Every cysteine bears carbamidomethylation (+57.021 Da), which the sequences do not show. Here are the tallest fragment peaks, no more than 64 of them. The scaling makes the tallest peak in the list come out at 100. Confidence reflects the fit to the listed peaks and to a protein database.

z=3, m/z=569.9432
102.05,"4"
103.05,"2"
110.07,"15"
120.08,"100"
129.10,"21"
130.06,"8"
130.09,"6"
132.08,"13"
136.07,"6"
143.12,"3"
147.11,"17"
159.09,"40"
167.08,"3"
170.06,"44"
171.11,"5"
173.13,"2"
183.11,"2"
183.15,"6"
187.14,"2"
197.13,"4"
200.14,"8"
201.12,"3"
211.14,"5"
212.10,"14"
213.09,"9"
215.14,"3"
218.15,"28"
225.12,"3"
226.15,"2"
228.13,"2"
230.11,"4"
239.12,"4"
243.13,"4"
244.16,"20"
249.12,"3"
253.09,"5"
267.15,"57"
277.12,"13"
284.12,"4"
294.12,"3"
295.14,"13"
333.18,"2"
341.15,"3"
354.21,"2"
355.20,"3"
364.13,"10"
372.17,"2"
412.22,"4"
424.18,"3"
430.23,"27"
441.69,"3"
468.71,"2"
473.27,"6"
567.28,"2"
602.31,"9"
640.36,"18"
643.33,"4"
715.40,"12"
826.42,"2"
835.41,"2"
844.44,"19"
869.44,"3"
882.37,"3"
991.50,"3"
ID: WPNISAM(ox)HDPLPDAK
Confidence in the match: 0.90
Modified residues: oxidation on M7 | Formula: C76H114N20O23S | Monoisotopic mass: 1706.8086 Da | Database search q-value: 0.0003 | Observed mass: 1706.808 Da | Residues the ladder does not order: W1-D9, P10-L11
Ion assignments:
  147.11 y1
  218.15 y2
  333.18 y3
  430.23 y4
  640.36 y6
  129.10 y1-H2O
  130.09 y1-NH3
  200.14 y2-H2O
  201.12 y2-NH3
  412.22 y4-H2O
  284.12 PDA internal
  110.07 imm. H
  159.09 imm. W

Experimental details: Proteins were proteolysed with trypsin. Instrument: Q Exactive. Fragments with a clear isotope pattern were recalculated as singly charged ions.